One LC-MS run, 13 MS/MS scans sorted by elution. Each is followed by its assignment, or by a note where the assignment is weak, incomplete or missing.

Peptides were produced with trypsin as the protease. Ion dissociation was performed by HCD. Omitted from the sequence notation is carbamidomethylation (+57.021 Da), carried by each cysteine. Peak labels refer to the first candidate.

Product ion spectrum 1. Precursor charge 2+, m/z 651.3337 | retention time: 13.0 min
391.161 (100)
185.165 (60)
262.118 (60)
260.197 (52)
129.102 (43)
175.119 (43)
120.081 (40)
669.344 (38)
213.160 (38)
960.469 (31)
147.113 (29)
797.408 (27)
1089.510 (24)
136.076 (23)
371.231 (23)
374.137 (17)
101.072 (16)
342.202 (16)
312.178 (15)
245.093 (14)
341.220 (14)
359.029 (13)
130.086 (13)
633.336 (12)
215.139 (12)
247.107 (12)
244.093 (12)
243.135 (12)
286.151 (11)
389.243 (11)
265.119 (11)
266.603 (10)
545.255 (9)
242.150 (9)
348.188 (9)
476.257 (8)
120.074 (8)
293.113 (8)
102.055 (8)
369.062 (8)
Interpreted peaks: 175.119 [y1 +R] | 312.178 [y2 +H] | 669.344 [y5 +TQQ] | 797.408 [y6 +Q] | 960.469 [y7 +Y] | 1089.510 [y8 +E] | 545.255 [y8^2+] | 213.160 [b2 +VL] | 342.202 [b3 +E] | 633.336 [b5 +YQ] | 185.165 [a2] | 101.072 [Q immonium] | 102.055 [E immonium] | 136.076 [Y immonium]
Top hit: VLEYQTQQHR
Probability correct: 99%
Error: +0.3 ppm
Backbone bonds with an ion: 6 of 9
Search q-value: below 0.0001

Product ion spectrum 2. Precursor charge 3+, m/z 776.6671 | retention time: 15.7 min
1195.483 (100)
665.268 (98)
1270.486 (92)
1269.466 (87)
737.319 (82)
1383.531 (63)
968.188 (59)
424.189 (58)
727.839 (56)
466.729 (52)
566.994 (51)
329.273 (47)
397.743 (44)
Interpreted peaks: 665.268 [y5] | 1269.466 [y10] | 424.189 [b7^2+]
Top hit: LCHQNGHLVCGQCVCDQSR
Probability correct: 60%
Close rivals: another sequence or form (confidence 40%)

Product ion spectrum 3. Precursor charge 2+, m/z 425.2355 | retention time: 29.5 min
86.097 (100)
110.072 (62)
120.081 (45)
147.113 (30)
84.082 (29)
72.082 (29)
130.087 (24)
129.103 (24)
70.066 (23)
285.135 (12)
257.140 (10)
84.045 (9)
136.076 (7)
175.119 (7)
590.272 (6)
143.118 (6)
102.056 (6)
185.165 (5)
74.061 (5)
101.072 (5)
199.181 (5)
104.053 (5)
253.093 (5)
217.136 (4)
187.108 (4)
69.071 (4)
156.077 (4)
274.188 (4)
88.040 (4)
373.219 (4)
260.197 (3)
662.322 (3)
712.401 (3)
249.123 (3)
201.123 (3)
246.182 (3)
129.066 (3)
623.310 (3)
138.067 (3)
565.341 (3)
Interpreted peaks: 147.113 [y1 +K] | 260.197 [y2 +I] | 712.401 [y6] | 285.135 [b2 +HF] | 590.272 [b5 +TFG] | 129.103 [y1-18] | 130.087 [y1-17] | 257.140 [a2] | 249.123 [int(FT)] | 74.061 [T immonium] | 84.082 [K-17 immonium] | 86.097 [L/I immonium] | 110.072 [H immonium] | 120.081 [F immonium]
Top hit: HFTFGIK
Probability correct: 98%
Error: +2.3 ppm
Backbone bonds with an ion: 4 of 6
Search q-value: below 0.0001

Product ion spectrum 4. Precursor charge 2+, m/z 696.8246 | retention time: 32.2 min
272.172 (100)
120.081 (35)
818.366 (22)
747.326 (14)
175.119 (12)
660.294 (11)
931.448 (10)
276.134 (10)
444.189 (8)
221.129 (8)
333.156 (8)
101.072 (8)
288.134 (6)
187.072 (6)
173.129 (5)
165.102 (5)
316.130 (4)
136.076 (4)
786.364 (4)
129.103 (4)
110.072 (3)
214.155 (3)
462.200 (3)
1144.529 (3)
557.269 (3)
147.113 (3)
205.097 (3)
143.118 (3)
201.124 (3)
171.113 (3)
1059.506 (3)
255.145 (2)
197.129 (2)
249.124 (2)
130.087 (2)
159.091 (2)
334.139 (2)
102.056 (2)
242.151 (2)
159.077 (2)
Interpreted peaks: 175.119 [y1 +R] | 272.172 [y2 +P] | 660.294 [y6] | 747.326 [y7 +S] | 818.366 [y8 +A] | 931.448 [y9 +L] | 1059.506 [y10 +Q] | 187.072 [b2 +EG] | 334.139 [b3 +F] | 462.200 [b4 +Q] | 255.145 [y2-17] | 316.130 [b3-18] | 444.189 [b4-18] | 557.269 [b5-18] | 102.056 [a1] | 159.077 [a2] | 205.097 [int(GF)] | 214.155 [int(QL-28)] | 242.151 [int(QL)] | 276.134 [int(FQ)] | 333.156 [int(GFQ)] | 101.072 [Q immonium] | 120.081 [F immonium]
Top hit: EGFQLASGSEDPR
Probability correct: 99%
Error: +2.1 ppm
Backbone bonds with an ion: 8 of 12
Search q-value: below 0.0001

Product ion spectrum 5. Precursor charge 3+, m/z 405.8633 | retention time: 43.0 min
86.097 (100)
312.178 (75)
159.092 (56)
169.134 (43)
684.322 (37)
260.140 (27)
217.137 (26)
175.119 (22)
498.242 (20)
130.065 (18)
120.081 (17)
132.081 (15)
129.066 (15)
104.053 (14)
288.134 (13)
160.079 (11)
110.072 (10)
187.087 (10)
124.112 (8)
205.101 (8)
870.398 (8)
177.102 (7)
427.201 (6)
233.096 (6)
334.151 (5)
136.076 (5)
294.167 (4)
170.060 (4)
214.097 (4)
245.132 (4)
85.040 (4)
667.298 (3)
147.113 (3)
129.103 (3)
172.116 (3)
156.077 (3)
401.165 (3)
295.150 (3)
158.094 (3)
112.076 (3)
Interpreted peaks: 175.119 [y1 +R] | 312.178 [y2 +H] | 427.201 [y3 +D] | 498.242 [y4 +A] | 684.322 [y5 +W] | 870.398 [y6 +W] | 245.132 [b2 +IM] | 158.094 [y1-17] | 294.167 [y2-18] | 295.150 [y2-17] | 205.101 [y3-18^2+] | 667.298 [y5-17] | 334.151 [y5-17^2+] | 217.137 [a2] | 233.096 [int(MT)] | 260.140 [int(TW-28)] | 288.134 [int(TW)] | 86.097 [L/I immonium] | 104.053 [M immonium] | 110.072 [H immonium] | 159.092 [W immonium]
Top hit: IMTWWADHR
Probability correct: 99%
Error: +2.1 ppm
Backbone bonds with an ion: 7 of 8
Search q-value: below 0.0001

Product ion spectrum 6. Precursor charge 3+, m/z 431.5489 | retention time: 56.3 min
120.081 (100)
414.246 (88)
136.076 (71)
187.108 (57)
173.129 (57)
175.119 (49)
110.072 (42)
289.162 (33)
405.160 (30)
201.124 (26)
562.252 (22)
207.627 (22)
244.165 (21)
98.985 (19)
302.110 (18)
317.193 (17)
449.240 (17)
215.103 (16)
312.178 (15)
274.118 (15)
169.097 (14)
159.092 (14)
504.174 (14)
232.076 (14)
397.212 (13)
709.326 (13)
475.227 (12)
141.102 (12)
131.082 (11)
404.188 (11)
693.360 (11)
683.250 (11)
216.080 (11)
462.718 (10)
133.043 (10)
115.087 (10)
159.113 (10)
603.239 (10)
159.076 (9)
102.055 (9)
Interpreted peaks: 175.119 [y1 +R] | 317.193 [y3 +AA] | 414.246 [y4 +P] | 207.627 [y4^2+] | 302.110 [b2 +DW] | 504.174 [b4 +SD] | 603.239 [b5 +V] | 274.118 [a2] | 136.076 [Y immonium] | 159.092 [W immonium]
Top hit: DWSDVYLPAAR
Probability correct: 99%
Error: +4.0 ppm
Backbone bonds with an ion: 6 of 10
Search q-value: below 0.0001
Another precursor seems to contribute: CPFYDIACMLHHR [z=4] - 312.178 [y2] | 405.160 [b3] | 449.240 [y3] | 683.250 [b5] | 693.360 [y5]

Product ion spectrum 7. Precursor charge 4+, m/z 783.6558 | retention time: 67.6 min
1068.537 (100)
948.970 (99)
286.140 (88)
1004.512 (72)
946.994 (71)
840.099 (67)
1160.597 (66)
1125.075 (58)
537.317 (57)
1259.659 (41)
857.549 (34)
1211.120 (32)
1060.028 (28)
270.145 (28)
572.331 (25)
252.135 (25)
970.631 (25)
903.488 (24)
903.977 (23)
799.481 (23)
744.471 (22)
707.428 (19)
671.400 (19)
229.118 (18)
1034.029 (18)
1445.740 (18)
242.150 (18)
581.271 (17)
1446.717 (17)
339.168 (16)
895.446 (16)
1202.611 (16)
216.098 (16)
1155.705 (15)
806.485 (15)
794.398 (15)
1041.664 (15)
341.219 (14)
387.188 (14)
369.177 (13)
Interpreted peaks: 572.331 [y4] | 671.400 [y5 +V] | 946.994 [y16^2+] | 1004.512 [y17^2+ +D] | 1068.537 [y18^2+ +Q] | 1125.075 [y19^2+ +L] | 1160.597 [y20^2+ +A] | 1211.120 [y21^2+ +T] | 1259.659 [y22^2+ +P] | 840.099 [y22^3+] | 286.140 [b3 +GID] | 1060.028 [y18-17^2+] | 1202.611 [y21-17^2+] | 794.398 [b8-18] | 216.098 [int(TN)] | 229.118 [int(ID)] | 242.150 [int(LQ)] | 252.135 [int(PTA-18)] | 270.145 [int(PTA)]
Top hit: GIDITNPTALQDSGFRPSQEYGIVHFLR
Probability correct: 90%
Error: +3.3 ppm
Backbone bonds with an ion: 10 of 27
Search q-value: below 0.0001

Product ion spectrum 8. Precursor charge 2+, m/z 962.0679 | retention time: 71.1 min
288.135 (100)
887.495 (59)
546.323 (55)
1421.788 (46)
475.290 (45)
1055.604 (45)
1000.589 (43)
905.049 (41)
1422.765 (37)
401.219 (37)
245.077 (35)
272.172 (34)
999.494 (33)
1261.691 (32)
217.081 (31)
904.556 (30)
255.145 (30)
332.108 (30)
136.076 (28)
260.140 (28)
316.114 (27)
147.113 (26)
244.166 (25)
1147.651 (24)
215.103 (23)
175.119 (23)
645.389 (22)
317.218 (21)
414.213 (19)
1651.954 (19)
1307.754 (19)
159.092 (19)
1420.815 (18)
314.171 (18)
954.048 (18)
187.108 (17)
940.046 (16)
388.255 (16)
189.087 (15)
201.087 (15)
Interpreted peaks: 175.119 [y1 +R] | 272.172 [y2 +P] | 1055.604 [y9] | 904.556 [y16^2+] | 215.103 [b2 +DV] | 314.171 [b3 +V] | 1651.954 [b15] | 255.145 [y2-17] | 1307.754 [y11-17] | 187.108 [a2]
Top hit: DVVATLLRPQQFGLIPR
Probability correct: 90%
Error: +5.8 ppm
Backbone bonds with an ion: 6 of 16
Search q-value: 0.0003
Another precursor seems to contribute: SEDEAENFINQVASAGLK [z=2] - 147.113 [y1] | 217.081 [b2] | 317.218 [y3] | 332.108 [b3] | 388.255 [y4] | 475.290 [y5] | 546.323 [y6] | 887.495 [y9] | 1147.651 [y11] | 1261.691 [y12]

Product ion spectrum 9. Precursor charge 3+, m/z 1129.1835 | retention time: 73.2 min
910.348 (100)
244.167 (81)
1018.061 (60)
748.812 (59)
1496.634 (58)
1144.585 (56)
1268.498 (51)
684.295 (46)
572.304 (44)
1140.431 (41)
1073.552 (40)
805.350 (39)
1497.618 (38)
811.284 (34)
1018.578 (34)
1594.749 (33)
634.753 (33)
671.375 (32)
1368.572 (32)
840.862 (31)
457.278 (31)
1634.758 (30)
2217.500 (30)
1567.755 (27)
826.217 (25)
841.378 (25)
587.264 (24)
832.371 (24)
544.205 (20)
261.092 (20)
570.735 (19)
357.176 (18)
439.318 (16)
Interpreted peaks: 244.167 [y2 +PK] | 457.278 [y4 +NV] | 572.304 [y5 +D] | 671.375 [y6 +V] | 1073.552 [y10] | 1144.585 [y11 +A] | 1634.758 [y15] | 811.284 [b7] | 910.348 [b8 +V] | 1140.431 [b10 +TE] | 570.735 [b10^2+] | 1268.498 [b11 +Q] | 634.753 [b11^2+] | 684.295 [b12^2+ +V] | 1496.634 [b13 +E] | 748.812 [b13^2+] | 805.350 [b14^2+ +L] | 840.862 [b15^2+ +A] | 832.371 [b15-17^2+] | 261.092 [int(ME)] | 357.176 [int(EQV)]
Top hit: NHGEDEEVTEQVELAAMETEASDSIVDNVPK
Probability correct: 99%
Error: +4.0 ppm
Backbone bonds with an ion: 15 of 30
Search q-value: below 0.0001

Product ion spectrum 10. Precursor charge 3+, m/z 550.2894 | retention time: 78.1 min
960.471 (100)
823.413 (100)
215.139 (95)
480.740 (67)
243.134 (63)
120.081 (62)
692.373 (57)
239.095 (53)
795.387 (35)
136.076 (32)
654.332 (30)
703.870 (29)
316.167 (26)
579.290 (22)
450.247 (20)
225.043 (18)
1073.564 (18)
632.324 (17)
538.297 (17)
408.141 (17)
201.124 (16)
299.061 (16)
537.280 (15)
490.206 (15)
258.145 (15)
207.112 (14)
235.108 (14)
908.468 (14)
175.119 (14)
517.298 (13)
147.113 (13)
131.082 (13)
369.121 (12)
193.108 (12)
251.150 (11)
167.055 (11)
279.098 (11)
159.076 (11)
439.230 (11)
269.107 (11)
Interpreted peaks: 175.119 [y1 +R] | 450.247 [y3 +QF] | 579.290 [y4 +E] | 692.373 [y5 +L] | 823.413 [y6 +M] | 960.471 [y7 +H] | 480.740 [y7^2+] | 1073.564 [y8 +I] | 537.280 [y8^2+] | 654.332 [y10^2+ +SF] | 703.870 [y11^2+ +V] | 243.134 [b2 +LE] | 215.139 [a2] | 207.112 [int(SF-28)] | 235.108 [int(SF)] | 251.150 [int(IH)] | 269.107 [int(HM)] | 120.081 [F immonium]
Top hit: LEVSFIHMLEQFR
Probability correct: 99%
Error: +1.3 ppm
Backbone bonds with an ion: 9 of 12
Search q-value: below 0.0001

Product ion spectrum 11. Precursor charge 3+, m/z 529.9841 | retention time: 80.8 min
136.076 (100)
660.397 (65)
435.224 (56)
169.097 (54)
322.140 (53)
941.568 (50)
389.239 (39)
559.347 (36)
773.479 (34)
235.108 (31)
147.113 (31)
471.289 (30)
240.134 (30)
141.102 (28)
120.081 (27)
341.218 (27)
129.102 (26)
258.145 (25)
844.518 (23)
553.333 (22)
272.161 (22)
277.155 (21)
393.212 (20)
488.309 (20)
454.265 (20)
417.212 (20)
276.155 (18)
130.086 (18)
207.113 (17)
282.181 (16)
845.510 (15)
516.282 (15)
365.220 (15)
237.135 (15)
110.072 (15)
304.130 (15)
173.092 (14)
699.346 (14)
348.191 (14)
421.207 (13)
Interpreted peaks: 147.113 [y1 +K] | 276.155 [y2 +E] | 389.239 [y3 +L] | 488.309 [y4 +V] | 559.347 [y5 +A] | 660.397 [y6 +T] | 773.479 [y7 +L] | 844.518 [y8 +A] | 941.568 [y9 +P] | 471.289 [y9^2+] | 258.145 [b3 +VSA] | 421.207 [b4 +Y] | 129.102 [y1-18] | 130.086 [y1-17] | 169.097 [b2-18] | 240.134 [b3-18] | 516.282 [b5-18] | 393.212 [a4] | 173.092 [int(TA)] | 207.113 [int(AY-28)] | 235.108 [int(AY)] | 272.161 [int(TAV)] | 277.155 [int(YL)] | 282.181 [int(LPA)] | 304.130 [int(SAY-18)] | 322.140 [int(SAY)] | 348.191 [int(AYL)] | 435.224 [int(SAYL)] | 454.265 [int(PALTA)] | 553.333 [int(PALTAV)] | 136.076 [Y immonium]
Top hit: VSAYLLPALTAVLEK
Probability correct: 99%
Error: +1.3 ppm
Backbone bonds with an ion: 11 of 14
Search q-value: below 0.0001

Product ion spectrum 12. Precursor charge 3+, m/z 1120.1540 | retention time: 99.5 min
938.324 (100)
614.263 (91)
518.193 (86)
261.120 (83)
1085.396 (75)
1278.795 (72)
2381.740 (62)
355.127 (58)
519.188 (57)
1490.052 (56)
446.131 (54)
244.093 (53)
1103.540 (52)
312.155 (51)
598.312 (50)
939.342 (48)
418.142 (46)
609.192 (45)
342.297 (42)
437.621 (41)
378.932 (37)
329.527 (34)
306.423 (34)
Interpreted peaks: 261.120 [y2 +NQ] | 446.131 [b4] | 609.192 [b5 +Y] | 938.324 [b8 +SNQ] | 1085.396 [b9 +F] | 244.093 [y2-17] | 312.155 [int(PVD)]
Top hit: [Gln->pyro-Glu]-QSSCYSNQFVPVDCAAAFGNEYITYIENQ
Probability correct: 60%
Close rivals: another sequence or form (confidence 40%)

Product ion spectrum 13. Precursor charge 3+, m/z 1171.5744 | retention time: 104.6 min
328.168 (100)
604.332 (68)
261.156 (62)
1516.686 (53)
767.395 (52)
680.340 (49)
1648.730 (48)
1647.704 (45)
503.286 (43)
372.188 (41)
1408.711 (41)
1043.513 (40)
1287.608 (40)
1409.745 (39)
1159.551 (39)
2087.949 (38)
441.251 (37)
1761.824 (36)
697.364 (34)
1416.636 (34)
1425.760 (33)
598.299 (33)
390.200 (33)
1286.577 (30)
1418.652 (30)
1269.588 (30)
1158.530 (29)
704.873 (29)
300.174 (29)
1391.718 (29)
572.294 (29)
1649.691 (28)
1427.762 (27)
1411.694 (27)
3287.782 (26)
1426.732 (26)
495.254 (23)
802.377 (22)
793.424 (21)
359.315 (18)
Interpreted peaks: 261.156 [y2 +NK] | 390.200 [y3 +E] | 503.286 [y4 +L] | 604.332 [y5 +T] | 767.395 [y6 +Y] | 1043.513 [y8 +FE] | 1158.530 [y9 +D] | 1286.577 [y10 +Q] | 1516.686 [y12 +TE] | 1647.704 [y13 +M] | 2087.949 [y17] | 598.299 [b6] | 697.364 [b7 +V] | 1425.760 [b13] | 372.188 [y3-18] | 1269.588 [y10-17] | 680.340 [b7-17] | 793.424 [b8-17] | 1408.711 [b13-17] | 328.168 [int(PMV)] | 441.251 [int(LPMV)] | 572.294 [int(PMVLM)]
Top hit: INAQGNVLSQWTLPMVLMTEQDFEYTLENK
Probability correct: 90%
Error: +0.3 ppm
Backbone bonds with an ion: 13 of 29
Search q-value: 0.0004